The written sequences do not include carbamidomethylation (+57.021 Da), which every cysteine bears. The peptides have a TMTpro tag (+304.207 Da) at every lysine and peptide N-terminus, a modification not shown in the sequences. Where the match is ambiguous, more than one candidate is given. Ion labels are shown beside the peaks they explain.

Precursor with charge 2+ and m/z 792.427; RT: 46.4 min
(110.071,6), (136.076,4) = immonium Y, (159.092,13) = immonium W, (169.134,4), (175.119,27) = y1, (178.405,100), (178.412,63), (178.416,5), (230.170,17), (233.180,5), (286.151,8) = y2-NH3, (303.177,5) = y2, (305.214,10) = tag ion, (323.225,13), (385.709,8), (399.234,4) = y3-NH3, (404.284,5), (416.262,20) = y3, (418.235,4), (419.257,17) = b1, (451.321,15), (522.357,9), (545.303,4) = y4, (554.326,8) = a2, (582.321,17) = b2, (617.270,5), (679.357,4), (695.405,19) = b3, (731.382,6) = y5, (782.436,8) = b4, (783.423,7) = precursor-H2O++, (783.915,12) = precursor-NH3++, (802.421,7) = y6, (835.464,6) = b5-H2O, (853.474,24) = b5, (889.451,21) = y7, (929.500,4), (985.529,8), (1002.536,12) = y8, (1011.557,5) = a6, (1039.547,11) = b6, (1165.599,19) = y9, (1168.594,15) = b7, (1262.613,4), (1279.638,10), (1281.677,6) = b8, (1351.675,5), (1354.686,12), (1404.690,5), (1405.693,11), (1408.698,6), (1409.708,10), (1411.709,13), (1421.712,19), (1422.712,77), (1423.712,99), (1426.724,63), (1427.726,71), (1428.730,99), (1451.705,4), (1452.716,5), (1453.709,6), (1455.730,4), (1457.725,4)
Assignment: NYISAWELQR
Conf.: 99%
PTMs: only the fixed ones
Formula: C66[13C]7H111N17[15N]2O20
Matched intensity: 28%
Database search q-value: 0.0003
Source protein: WD repeat-containing protein 18 (WDR18, Q9BV38)
Protein's organism: Homo sapiens
Precursor neutral mass: 1582.839 Da
Residues the ladder does not order: none

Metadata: The specimen is from Homo sapiens. The sample: strain: HCT116; material: cell lysate; extract: soluble fraction after 48-58 °C heat gradient; multiplexed treatments: water control, O-acetyl-ADP-ribose, ADP-ribose, nicotinamide, NAD, AMP (1 mM each). Proteolysis: trypsin. These are HCD spectra acquired on Orbitrap Fusion Lumos.